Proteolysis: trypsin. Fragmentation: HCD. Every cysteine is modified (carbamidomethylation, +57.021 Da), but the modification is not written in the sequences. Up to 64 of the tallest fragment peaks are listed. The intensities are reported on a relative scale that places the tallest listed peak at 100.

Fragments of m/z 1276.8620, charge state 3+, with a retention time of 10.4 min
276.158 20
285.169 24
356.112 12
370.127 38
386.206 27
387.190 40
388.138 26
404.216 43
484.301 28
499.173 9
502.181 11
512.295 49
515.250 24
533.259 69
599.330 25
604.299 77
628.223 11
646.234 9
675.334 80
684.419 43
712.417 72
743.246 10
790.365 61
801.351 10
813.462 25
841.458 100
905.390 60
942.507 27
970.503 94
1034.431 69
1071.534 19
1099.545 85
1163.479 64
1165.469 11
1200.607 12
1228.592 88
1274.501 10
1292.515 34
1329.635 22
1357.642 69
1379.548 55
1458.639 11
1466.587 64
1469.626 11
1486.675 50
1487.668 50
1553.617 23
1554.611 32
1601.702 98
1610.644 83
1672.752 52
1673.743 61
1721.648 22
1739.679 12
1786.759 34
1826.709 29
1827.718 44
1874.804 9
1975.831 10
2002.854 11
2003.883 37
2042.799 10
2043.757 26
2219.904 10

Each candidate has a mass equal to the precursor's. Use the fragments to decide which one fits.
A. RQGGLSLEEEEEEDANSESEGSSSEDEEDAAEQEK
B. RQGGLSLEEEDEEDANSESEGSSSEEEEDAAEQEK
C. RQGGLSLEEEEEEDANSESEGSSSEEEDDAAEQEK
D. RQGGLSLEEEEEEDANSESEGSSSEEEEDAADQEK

The answer is RQGGLSLEEEEEEDANSESEGSSSEEEDDAAEQEK, option C.

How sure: firm
Fragment matches: y2 = 276.158 | b2 = 285.169 | int(EEE-H2O) = 370.127 | y3-H2O = 386.206 | y3-NH3 = 387.190 | int(EEE) = 388.138 | y3 = 404.216 | a5 = 484.301 | b5 = 512.295 | y4-H2O = 515.250 | y4 = 533.259 | b6 = 599.330 | y5 = 604.299 | y6 = 675.334 | a7 = 684.419 | b7 = 712.417 | y7 = 790.365 | b14 2+ = 801.351 | a8 = 813.462 | b8 = 841.458 | y8 = 905.390 | a9 = 942.507 | b9 = 970.503 | y9 = 1034.431 | b10 = 1099.545 | y10 = 1163.479 | b11 = 1228.592 | y11-H2O = 1274.501 | y11 = 1292.515 | a12 = 1329.635 | b12 = 1357.642 | y12 = 1379.548 | y13 = 1466.587 | b13-NH3 = 1469.626 | b13 = 1486.675 | b13 isotope = 1487.668 | y14 = 1553.617 | y14 isotope = 1554.611 | b14 = 1601.702 | y15 = 1610.644 | b15 = 1672.752 | b15 isotope = 1673.743 | y16-H2O = 1721.648 | y16 = 1739.679 | b16 = 1786.759 | y17 = 1826.709 | y34-H2O 2+ = 1827.718 | b18 = 2002.854 | y19 = 2042.799